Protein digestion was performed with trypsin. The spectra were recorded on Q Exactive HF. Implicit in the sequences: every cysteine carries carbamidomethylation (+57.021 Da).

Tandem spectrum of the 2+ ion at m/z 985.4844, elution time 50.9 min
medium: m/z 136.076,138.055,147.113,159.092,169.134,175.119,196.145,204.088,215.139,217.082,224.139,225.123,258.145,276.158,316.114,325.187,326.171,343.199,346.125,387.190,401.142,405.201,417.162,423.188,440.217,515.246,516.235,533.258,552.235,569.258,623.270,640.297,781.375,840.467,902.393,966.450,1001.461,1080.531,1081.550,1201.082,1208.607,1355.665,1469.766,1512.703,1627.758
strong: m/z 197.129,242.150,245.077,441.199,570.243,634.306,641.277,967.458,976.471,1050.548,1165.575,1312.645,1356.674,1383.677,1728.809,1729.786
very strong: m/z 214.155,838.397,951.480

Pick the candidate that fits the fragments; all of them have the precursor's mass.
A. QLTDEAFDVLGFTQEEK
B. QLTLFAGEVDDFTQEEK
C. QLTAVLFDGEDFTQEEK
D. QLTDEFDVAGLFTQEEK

Answer: A
Tally of matched b and y ions: 16 for A, 10 for B, 10 for C and 13 for D.

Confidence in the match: firm
Explained peaks: y(7) = 838.397, a(2) = 214.155, y(8) = 951.480, y(11) = 1312.645, y(10) = 1165.575, y(5) = 634.306, b(2) = 242.150, y(15) = 1728.809, internal-LT-H2O = 197.129, y(9) = 1050.548, b(5)-NH3 = 570.243, y(12) = 1383.677, parent-H2O²⁺ = 976.471, b(4)-NH3 = 441.199, b(6)-NH3 = 641.277, internal-DE = 245.077, internal-TD = 217.082, internal-TDE = 346.125, b(4)-H2O = 440.217, b(3)-NH3 = 326.171, y(6) = 781.375, y(4) = 533.258, y(14) = 1627.758, internal-TDEA = 417.162, internal-DEA = 316.114, y(3)-H2O = 387.190, b(2)-NH3 = 225.123, y(1) = 147.113, b(2)-H2O = 224.139, b(6)-H2O = 640.297, b(5)-H2O = 569.258, y(4)-NH3 = 516.235, y(2) = 276.158, y(3) = 405.201, b(3) = 343.199, y(4)-H2O = 515.246, y(2)-H2O = 258.145, b(9)-H2O = 1001.461, b(8)-H2O = 902.393, b(3)-H2O = 325.187, internal-LT = 215.139